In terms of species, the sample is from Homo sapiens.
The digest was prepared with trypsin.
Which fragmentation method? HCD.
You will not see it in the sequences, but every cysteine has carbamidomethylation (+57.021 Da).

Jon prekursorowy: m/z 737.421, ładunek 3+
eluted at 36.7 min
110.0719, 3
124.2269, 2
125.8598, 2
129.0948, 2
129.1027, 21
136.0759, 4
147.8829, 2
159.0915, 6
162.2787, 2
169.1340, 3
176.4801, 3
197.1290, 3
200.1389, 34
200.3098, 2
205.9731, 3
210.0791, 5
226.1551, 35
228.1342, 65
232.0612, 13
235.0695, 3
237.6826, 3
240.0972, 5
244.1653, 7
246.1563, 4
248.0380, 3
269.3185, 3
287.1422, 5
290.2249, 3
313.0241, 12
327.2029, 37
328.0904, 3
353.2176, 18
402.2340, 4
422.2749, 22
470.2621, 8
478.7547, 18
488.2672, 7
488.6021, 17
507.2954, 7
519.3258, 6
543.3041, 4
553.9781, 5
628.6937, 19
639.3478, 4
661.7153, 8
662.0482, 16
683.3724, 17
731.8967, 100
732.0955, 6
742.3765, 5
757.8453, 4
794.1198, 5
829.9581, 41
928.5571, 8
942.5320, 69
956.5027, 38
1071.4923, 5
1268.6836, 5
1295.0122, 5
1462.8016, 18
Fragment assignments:
731.90 y13^2
942.53 y17^2
228.13 b2
829.96 y15^2
956.50 y8
327.20 b3
226.16 PK internal
200.14 a2
422.27 VPKP internal
628.69 y17^3
478.75 y8^2
1462.80 y13
683.37 y12^2
662.05 y18^3 iso1
661.72 y18^3
507.30 PPPSK internal
519.33 PKPVP internal
159.09 imm(W)
1268.68 y11
197.13 VP internal
169.13 VP-CO internal
Best candidate: NLVPKPVPPPSKPNAWKANR (90%)
Mods: none
Molecular formula: C102H164N30O25
Intensity explained: 72%
Protein: Vasculin-like protein 1 (GPBP1L1, Q9HC44)
Location: 237-256
Measured neutral mass: 2209.241 Da
Order taken from the database: N1-L2, P4-K5, P6-V7, P10-K12, P13-R20